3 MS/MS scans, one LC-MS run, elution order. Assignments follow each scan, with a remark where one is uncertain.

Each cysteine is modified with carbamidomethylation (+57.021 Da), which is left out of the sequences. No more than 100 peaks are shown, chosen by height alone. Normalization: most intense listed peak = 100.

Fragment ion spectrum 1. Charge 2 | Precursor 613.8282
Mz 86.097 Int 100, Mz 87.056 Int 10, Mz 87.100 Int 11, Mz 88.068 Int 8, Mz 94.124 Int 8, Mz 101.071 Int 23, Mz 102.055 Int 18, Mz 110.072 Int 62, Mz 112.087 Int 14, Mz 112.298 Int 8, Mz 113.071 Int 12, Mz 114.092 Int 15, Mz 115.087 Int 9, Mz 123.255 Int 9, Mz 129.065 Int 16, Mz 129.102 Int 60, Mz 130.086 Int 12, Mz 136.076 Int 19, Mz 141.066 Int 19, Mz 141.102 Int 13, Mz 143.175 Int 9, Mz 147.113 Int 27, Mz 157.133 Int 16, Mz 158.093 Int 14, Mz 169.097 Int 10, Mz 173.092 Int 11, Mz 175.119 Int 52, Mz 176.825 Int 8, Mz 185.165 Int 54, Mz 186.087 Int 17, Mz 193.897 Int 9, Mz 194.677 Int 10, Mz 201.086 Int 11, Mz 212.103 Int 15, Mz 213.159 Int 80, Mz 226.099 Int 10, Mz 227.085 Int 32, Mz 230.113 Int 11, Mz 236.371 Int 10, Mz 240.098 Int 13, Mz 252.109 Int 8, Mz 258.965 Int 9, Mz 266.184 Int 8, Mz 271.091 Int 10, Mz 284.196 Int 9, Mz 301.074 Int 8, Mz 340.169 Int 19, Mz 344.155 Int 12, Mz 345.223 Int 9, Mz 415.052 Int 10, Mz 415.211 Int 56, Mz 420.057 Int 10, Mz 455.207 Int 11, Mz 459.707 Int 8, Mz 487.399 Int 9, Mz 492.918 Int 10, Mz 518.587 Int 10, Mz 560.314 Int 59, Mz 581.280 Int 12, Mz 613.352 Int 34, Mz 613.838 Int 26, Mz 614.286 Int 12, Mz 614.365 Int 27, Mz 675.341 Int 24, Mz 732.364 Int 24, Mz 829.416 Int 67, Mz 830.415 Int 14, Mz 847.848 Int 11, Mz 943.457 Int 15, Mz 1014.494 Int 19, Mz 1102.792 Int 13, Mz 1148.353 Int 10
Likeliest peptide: VLANPGN(deam)SQVAR (0.99)
Fragment assignments: imm(L/I) = 86.097 | imm(N) = 87.056 | imm(L/I) M+1 = 87.100 | imm(Q) = 101.071 | imm(R-NH3) = 112.087 | y1-NH3 = 158.093 | y1 = 175.119 | a2 = 185.165 | internal-AN = 186.087 | internal-NP = 212.103 | b2 = 213.159 | b3-H2O = 266.184 | b3 = 284.196 | y3 = 345.223 | y8++ = 415.211 | y5 = 560.314 | y6 = 675.341 | y7 = 732.364 | y8 = 829.416 | y8 M+1 = 830.415 | y9 = 943.457 | y10 = 1014.494

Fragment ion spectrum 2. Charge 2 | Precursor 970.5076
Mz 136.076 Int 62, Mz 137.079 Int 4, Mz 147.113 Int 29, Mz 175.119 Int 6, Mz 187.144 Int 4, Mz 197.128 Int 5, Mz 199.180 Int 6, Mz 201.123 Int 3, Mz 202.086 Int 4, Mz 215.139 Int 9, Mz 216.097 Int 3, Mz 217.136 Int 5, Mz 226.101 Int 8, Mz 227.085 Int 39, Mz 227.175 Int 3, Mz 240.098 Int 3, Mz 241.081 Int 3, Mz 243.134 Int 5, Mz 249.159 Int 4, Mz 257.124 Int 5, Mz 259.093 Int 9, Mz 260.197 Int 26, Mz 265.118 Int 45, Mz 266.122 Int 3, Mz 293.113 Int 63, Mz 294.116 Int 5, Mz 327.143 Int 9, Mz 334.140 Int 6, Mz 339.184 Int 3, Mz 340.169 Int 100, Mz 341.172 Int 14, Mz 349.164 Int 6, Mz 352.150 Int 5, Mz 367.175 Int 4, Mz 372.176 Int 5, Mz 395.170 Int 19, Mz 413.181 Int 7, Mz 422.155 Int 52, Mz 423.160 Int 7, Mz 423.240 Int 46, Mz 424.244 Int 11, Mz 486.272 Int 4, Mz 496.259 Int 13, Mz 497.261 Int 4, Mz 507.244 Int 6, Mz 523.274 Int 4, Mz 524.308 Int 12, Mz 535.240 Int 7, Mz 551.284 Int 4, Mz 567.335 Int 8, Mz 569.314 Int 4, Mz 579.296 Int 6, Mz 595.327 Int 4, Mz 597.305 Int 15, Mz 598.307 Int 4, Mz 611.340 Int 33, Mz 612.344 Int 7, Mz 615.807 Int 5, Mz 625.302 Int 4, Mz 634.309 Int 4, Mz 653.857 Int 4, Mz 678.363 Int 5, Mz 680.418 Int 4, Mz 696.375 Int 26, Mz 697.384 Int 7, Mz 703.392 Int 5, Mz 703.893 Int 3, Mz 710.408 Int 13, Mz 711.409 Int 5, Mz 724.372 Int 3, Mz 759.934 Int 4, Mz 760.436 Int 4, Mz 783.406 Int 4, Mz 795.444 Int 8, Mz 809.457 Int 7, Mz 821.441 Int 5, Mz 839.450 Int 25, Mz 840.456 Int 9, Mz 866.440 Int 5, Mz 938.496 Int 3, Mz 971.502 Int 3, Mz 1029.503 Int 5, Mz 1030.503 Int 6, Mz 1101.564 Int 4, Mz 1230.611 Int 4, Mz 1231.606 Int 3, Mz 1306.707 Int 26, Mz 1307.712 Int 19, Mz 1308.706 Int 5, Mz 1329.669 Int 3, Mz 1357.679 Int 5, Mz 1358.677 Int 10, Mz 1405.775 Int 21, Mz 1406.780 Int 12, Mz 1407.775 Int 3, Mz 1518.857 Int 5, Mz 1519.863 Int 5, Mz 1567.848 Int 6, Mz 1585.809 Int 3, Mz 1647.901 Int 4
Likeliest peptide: unassigned

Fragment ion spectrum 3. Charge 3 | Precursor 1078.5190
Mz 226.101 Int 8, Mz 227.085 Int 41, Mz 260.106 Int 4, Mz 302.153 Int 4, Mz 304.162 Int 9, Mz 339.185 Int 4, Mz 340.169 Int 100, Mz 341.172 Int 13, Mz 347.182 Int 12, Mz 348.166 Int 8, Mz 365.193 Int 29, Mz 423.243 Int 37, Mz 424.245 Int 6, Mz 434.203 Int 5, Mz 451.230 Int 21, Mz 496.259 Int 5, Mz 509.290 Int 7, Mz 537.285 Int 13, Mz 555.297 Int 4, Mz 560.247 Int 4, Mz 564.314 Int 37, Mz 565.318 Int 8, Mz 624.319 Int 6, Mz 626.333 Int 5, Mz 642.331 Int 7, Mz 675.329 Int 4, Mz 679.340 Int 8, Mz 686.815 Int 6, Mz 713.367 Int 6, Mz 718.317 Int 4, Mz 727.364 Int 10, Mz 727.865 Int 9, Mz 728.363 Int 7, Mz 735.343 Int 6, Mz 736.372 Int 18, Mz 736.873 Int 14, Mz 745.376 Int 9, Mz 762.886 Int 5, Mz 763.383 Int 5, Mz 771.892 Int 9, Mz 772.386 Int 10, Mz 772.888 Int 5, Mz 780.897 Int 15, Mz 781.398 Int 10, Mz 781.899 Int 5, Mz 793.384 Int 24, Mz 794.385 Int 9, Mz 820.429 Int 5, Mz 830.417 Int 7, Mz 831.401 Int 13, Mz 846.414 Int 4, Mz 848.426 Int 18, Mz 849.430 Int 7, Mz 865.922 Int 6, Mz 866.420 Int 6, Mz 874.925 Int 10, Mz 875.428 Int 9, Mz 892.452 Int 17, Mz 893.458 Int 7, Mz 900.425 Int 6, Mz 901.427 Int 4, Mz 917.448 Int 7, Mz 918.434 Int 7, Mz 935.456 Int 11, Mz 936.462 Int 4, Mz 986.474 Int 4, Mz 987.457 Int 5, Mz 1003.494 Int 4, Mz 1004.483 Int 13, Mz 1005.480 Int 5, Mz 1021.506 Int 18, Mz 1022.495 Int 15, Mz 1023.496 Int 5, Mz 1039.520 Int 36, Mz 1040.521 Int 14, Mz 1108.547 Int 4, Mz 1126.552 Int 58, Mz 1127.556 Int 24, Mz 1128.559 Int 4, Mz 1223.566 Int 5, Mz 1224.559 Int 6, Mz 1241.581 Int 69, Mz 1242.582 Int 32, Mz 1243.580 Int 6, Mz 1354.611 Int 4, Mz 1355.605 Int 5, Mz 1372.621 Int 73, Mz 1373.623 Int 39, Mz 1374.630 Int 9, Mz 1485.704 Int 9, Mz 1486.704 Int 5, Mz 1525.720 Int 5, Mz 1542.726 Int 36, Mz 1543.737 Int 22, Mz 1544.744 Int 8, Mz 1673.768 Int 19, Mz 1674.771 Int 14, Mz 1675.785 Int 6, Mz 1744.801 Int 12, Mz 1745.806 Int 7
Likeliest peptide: VGCFKYSPVEGADANALPDQVPEEVKEER (0.30)
Fragment assignments: y2 = 304.162 | y11++ = 679.340 | y6-NH3 = 772.386 | y7-H2O = 900.425 | y7-H2O M+1 = 901.427 | b19-H2O++ = 987.457 | b11 = 1224.559

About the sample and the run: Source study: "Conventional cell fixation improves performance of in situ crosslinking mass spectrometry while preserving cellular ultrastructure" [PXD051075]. The study covers Escherichia coli and Homo sapiens. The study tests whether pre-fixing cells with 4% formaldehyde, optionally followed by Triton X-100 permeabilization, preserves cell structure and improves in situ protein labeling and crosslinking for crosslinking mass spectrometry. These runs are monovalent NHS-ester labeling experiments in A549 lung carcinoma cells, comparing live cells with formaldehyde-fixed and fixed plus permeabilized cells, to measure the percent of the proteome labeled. Sample conditions: strain: A549; material: cells; treatment: 4% formaldehyde fixation + 0.1% Triton X-100 permeabilization; dose: 1 mM labeling reagent; time: 30 min labeling; medium: Ham's F-12K with 10% FBS. Digestion of the proteins employed trypsin. Spectra were recorded on Orbitrap Eclipse using HCD fragmentation.